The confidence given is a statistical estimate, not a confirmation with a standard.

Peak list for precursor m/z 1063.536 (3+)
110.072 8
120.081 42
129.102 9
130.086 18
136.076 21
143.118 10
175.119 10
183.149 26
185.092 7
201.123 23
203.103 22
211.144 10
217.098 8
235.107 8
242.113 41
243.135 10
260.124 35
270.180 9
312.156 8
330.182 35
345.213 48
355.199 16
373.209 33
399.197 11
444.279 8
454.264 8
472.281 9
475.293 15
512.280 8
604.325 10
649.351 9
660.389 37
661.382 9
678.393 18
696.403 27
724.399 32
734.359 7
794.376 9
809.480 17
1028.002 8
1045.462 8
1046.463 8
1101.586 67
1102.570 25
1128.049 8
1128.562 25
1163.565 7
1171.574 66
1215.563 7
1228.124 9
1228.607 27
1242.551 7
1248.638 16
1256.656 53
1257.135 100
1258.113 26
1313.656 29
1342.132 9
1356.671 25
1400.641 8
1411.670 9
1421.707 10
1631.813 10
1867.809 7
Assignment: FSLESLGISSLQTSDHGTVQPGETIQ[+0.9840]SQIK, probability 85%
Monoisotopic mass: 3187.5885 Da | Share of listed intensity explained: 27% | Bonds covered: 9 of 29 | Precursor neutral mass: 3187.586 Da | Order not shown by the fragments: F1-S2, L3-E4, S5-G7, S10-L11, Q12-Q20, P21-I25, S27-K30
Explained peaks: y4 = 475.293, y5 = 604.325, y10 = 1101.586, y19^2+ = 1028.002, y21^2+ = 1128.049, y22^2+ = 1171.574, y23^2+ = 1228.124, y26^2+ = 1356.671, b2 = 235.107, b7 = 734.359, y1-H2O = 129.102, y1-NH3 = 130.086, b2-H2O = 217.098, b3-H2O = 330.182, imm(H) = 110.072, imm(F) = 120.081

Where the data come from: Species of origin: Homo sapiens. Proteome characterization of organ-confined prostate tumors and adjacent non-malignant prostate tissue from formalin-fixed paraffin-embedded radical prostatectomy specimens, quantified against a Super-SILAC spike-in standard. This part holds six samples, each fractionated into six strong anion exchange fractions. Conditions of this sample: material: prostate tissue, FFPE radical prostatectomy; method: Super-SILAC spike-in standard, Q Exactive; extract: whole cell protein extract, FASP digest, SAX fractionation. Enzyme: trypsin. Precursor fragmentation: HCD.